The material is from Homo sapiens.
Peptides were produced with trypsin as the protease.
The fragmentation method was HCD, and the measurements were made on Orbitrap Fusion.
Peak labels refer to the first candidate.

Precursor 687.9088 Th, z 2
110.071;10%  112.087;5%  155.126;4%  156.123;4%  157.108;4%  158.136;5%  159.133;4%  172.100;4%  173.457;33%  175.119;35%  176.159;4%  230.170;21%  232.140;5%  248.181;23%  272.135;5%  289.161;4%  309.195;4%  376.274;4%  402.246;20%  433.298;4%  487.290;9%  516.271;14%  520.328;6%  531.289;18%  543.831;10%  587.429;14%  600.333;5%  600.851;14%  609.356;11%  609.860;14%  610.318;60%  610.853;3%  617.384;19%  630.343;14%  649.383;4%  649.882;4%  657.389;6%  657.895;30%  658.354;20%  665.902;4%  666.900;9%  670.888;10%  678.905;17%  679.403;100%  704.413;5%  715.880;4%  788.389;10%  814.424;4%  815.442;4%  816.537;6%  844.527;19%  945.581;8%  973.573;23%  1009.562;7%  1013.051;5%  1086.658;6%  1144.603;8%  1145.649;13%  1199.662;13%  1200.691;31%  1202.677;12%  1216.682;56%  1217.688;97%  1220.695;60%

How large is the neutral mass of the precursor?
1373.803 Da, which is the difference m/z − 1.00728 multiplied by 2.

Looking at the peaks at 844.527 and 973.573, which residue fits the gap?
The match is glutamate (E): gap 129.046, residue mass 129.043.

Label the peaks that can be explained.
175.12: y1 +R; 289.16: y2 +N; 402.25: y3 +L; 531.29: y4 +E; 788.39: y6 +QE; 587.43: b1 +[+229.1629]-K[+229.1629]; 844.53: b3 +QE; 973.57: b4 +E; 487.29: b4++; 1086.66: b5 +L; 543.83: b5++; 1200.69: b6 +N; 600.85: b6++; 157.11: y1-H2O; 272.14: y2-NH3; 816.54: a3; 945.58: a4; 678.91: precursor-H2O++; 679.40: precursor-NH3++; 112.09: immonium R-NH3; 230.17: tag ion

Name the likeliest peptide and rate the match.
[+229.1629]-K[+229.1629]QEELNR
Est. probability: 98%
Likely also present: [+229.1629]-GTQNPSQDQGNSPSGK[+229.1629], charge 3, m/z 687.35; its peaks: 376.27: y1; 433.30: y2; 520.33: y3; 617.38: y4; 630.34: b4; 704.41: y5; 814.42: b6